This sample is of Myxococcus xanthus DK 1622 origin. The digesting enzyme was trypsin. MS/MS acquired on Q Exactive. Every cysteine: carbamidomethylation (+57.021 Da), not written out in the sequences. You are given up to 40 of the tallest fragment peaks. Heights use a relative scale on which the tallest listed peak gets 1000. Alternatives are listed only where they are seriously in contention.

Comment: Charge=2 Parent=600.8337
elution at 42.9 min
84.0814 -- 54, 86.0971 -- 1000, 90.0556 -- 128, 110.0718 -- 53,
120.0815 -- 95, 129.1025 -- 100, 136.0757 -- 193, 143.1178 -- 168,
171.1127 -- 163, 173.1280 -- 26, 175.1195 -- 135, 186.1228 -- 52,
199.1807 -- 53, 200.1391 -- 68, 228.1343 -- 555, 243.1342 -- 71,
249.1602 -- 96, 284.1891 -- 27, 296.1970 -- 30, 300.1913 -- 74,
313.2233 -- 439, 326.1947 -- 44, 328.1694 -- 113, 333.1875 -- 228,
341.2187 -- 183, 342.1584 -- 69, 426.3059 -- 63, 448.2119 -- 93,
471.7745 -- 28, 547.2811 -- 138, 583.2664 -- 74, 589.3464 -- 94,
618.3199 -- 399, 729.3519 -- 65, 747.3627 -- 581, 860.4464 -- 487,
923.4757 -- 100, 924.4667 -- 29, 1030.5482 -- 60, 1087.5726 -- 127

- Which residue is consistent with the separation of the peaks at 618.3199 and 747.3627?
  The residue mass of glutamate (E) is 129.0426, which matches the gap of 129.0428.

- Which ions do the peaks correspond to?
  175.12 = y1 | 333.19 = y3 | 448.21 = y4 | 547.28 = y5 | 618.32 = y6 | 747.36 = y7 | 860.45 = y8 | 1030.55 = y10 | 1087.57 = y11 | 171.11 = b2 | 228.13 = b3 | 341.22 = b4 | 729.35 = y7-H2O | 143.12 = a2 | 200.14 = a3 | 313.22 = a4 | 243.13 = internal LE | 86.10 = L/I immonium

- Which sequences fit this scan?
  LGGLLEAVDSAR
Confidence: almost certain, 99%
Could also be: n/a

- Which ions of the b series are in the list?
  b2, b3 and b4.

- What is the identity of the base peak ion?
  The ion L/I immonium accounts for m/z 86.0971: the immonium ion of leucine or isoleucine.

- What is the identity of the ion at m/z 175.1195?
  The peak at m/z 175.1195 is assigned to y1, which represents the last residue (R), charge 1+.

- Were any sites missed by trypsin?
  Zero.